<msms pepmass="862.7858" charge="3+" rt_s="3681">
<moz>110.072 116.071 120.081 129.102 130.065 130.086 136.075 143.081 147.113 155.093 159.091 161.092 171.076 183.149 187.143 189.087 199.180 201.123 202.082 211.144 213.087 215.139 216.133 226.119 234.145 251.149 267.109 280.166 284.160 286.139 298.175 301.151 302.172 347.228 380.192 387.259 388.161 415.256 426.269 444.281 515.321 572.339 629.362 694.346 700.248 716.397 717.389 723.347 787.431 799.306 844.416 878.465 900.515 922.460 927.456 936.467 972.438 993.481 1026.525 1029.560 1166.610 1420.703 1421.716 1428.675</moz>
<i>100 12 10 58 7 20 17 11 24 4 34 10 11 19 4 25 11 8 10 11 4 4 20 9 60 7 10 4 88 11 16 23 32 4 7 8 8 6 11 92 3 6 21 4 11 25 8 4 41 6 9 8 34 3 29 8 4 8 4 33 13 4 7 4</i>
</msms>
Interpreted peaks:
- y1+, 147.113
- y2+, 234.145
- y3+, 347.228
- y4+, 444.281
- y5+, 515.321
- y6+, 572.339
- y7+, 629.362
- y8+, 716.397
- y9+, 787.431
- y10+, 900.515
- y11+, 1029.560
- y12+, 1166.610
- b2+, 189.087
- b3+, 302.172
- b4+, 415.256
- b7+, 878.465
- b8+, 993.481
- y1-H2O+, 129.102
- y1-NH3+, 130.086
- y2-H2O+, 216.133
- y4-H2O+, 426.269
- b2-H2O+, 171.076
- b3-H2O+, 284.160
- a2+, 161.092
- a4+, 387.259
- int(PL-CO), 183.149
- int(TL-CO), 187.143
- int(LS), 201.123
- int(SN), 202.082
- int(PL), 211.144
- int(TL), 215.139
- int(GAP), 226.119
- int(LH), 251.149
- int(HE), 267.109
- int(PLS-H2O), 280.166
- int(PLS), 298.175
- int(DK[Carbamidomethyl]), 301.151
- int(LHE), 380.192
- immonium H, 110.072
- immonium Y, 136.075
Sequences that fit:
  STLIDK[Carbamidomethyl]YDLSNLHEIASGGAPLSK: 45%
  STLID[Carbamidomethyl]KYDLSNLHEIASGGAPLSK: 30%
  something else: 25%
Measured neutral mass: 2585.336 Da

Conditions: The digest was prepared with trypsin. Mass spectrometer Q Exactive, fragmentation HCD.